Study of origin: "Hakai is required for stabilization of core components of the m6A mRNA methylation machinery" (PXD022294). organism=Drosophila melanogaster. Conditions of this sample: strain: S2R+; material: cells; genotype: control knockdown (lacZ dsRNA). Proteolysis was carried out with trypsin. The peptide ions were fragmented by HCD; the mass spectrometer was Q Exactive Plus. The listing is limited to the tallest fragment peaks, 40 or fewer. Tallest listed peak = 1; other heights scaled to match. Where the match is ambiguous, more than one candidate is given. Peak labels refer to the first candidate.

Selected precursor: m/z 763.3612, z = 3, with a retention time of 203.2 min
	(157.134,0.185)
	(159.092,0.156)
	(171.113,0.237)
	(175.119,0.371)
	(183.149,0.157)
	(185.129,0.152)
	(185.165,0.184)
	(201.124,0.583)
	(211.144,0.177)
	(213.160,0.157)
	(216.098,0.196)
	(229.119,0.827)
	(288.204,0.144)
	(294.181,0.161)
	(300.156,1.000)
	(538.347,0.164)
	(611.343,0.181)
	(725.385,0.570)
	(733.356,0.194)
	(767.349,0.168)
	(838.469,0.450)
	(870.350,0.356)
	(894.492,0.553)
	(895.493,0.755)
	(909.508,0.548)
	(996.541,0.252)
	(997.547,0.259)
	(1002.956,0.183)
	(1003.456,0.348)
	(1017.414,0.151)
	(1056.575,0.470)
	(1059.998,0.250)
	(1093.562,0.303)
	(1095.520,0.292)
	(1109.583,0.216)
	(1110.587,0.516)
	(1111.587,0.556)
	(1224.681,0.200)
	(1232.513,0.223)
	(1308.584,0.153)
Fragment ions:
mz,ion
725.385,y5
909.508,y7
1056.575,y8
838.469,y6
175.119,y1
870.350,b6
171.113,b1
1232.513,b9
611.343,y4
159.092,imm(W)
1017.414,b7
288.204,y2
Leading candidate: (+42.01)-KYEEYDFSQFAINWHLR [0.85]
Mods: acetylation on the N-terminus; Calculated monoisotopic mass: 2287.0698 Da; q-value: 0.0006; Measured neutral mass: 2287.062 Da; Order taken from the database: Y2-D6, S8-Q9, W14-H15